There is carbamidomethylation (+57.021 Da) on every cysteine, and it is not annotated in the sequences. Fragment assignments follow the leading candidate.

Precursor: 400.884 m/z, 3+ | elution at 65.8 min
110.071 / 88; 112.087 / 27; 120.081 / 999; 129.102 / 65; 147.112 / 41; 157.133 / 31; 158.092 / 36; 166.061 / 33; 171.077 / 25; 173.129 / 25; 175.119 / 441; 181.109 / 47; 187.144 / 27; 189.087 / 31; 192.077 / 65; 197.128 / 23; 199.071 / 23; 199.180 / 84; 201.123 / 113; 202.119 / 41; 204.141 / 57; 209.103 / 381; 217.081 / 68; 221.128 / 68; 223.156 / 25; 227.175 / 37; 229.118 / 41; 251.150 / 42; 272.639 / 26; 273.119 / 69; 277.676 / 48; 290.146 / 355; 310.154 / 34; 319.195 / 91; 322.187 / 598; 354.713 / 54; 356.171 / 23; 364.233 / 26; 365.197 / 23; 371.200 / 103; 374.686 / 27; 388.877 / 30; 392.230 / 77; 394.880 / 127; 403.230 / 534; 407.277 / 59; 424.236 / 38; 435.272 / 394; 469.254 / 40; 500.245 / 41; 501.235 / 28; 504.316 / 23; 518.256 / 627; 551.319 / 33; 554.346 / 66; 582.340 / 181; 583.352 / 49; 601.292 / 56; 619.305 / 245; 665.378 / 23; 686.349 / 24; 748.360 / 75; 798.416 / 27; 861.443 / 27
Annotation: 110.07 -> imm H, 112.09 -> imm R-NH3, 120.08 -> imm F, 158.09 -> y(1)-NH3, 175.12 -> y(1), 181.11 -> a(2), 189.09 -> internal TD-CO, 199.07 -> internal TD-H2O, 199.18 -> internal LL-CO, 201.12 -> internal DL-CO, 202.12 -> y(3)(2+), 209.10 -> b(2), 217.08 -> internal TD, 223.16 -> internal HL-CO, 227.18 -> internal LL, 229.12 -> internal DL, 251.15 -> internal HL, 273.12 -> y(2)-NH3, 290.15 -> y(2), 310.15 -> y(5)(2+), 322.19 -> b(3), 364.23 -> internal HLL, 374.69 -> y(6)-H2O(2+), 394.88 -> p-H2O(3+), 403.23 -> y(3), 407.28 -> a(4), 435.27 -> b(4), 500.25 -> y(4)-H2O, 501.24 -> y(4)-NH3, 518.26 -> y(4), 554.35 -> a(5), 582.34 -> b(5), 601.29 -> y(5)-H2O, 619.31 -> y(5), 665.38 -> b(6)-H2O, 748.36 -> y(6)-H2O, 798.42 -> b(7), 861.44 -> y(7)-H2O
Proposed sequence: AHLLFTDLDR (0.90); AHLLFTDIDR (0.10)
Chemical formula: C54H85N15O16
Monoisotopic mass: 1199.6299 Da
Intensity explained: 84%
Observed mass: 1199.630 Da

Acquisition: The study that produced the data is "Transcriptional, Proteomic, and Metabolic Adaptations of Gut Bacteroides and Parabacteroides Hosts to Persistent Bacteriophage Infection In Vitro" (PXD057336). The enzyme used for digestion was trypsin. Instrument used: Orbitrap Exploris 480. Fragmentation used: HCD.